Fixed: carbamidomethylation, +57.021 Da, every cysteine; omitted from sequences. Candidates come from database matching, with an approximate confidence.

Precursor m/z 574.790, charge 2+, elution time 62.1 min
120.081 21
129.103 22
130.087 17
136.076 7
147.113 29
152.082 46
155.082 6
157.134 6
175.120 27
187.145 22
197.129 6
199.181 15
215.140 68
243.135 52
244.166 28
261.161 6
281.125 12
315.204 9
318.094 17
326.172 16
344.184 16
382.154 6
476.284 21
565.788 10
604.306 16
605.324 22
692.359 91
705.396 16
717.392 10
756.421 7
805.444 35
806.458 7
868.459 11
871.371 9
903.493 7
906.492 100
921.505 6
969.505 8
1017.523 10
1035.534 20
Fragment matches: 120.08 imm(F) | 129.10 y1-H2O | 130.09 y1-NH3 | 136.08 imm(Y) | 147.11 y1 | 152.08 a1 | 281.13 b2 | 565.79 prec-H2O^2 | 705.40 y6 | 868.46 y7 | 871.37 b7-H2O | 969.51 y8
ID: (ac)-HTYPFSNIK
Probability correct: 0.70
Lower-ranked matches: none found

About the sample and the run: Source species: Bombyx mori. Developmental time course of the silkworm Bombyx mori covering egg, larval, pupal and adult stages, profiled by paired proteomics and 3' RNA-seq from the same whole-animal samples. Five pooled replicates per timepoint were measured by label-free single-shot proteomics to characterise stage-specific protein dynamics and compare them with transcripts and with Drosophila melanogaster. Recorded for this sample: material: whole animal; time: pupa, day 3 post-pupation; stage: pupa. enzyme=trypsin. Spectra from Orbitrap Exploris 480, fragmentation method HCD.